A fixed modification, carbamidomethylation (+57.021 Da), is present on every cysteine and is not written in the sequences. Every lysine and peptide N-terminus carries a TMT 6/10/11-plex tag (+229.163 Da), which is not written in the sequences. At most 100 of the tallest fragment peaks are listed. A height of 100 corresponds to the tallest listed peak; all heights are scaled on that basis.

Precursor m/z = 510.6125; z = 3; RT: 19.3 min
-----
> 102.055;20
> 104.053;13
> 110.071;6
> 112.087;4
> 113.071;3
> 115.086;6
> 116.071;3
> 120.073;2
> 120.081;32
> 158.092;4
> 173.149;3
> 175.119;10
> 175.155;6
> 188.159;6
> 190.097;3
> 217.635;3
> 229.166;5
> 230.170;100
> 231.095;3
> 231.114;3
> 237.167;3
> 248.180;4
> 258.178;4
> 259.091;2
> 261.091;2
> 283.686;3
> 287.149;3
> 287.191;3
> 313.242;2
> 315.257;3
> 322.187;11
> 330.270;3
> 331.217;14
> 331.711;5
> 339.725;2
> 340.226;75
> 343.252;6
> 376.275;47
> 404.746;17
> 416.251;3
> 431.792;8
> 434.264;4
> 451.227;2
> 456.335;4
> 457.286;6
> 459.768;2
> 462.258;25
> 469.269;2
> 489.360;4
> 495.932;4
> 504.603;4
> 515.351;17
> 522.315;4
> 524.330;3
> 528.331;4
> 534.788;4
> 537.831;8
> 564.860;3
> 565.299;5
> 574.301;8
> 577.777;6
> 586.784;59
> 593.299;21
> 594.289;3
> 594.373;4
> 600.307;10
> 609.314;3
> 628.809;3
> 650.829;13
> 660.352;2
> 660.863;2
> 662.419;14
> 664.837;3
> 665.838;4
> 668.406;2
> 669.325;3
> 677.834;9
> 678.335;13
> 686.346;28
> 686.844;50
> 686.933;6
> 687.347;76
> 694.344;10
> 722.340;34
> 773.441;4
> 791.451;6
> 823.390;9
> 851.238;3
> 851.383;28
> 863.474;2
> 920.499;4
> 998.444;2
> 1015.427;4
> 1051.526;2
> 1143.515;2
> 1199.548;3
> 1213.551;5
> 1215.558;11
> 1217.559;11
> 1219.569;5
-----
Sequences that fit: {"TMMEEFRK": 0.99}
PTMs: only the fixed ones; Formula: C61[13C]8H114N14[15N]2O18S2; Monoisotopic mass: 1528.8148 Da; Precursor mass error: +0.6 ppm; Bonds covered: 7 of 7; Organism: Gallus gallus; Precursor neutral mass: 1528.816 Da; Order taken from the database: none
Annotated peaks:
376.275	y1
340.226	y3^2
404.746	y4^2
469.269	y5^2
534.788	y6^2
600.307	y7^2
331.217	b1
462.258	b2
593.299	b3
722.340	b4
851.383	b5
998.444	b6
577.777	b7^2
515.351	y2-NH3
258.178	y2-NH3^2
662.419	y3-NH3
331.711	y3-NH3^2
920.499	y5-NH3
434.264	a2
565.299	a3
694.344	a4
823.390	a5
504.603	precursor-H2O^3
102.055	immonium E
104.053	immonium M
112.087	immonium R-NH3
120.081	immonium F
230.170	tag ion

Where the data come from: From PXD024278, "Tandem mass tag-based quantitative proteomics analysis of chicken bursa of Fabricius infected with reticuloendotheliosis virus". The sample was prepared from Gallus gallus. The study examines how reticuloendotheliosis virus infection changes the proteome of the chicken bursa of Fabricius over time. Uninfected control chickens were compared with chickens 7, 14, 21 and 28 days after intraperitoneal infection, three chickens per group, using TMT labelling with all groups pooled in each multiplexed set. Conditions of this sample: strain: specific-pathogen-free chicken; material: bursa of Fabricius; fraction: 5. Digested with trypsin. The instrument in this experiment was Q Exactive Plus; ions were fragmented by HCD.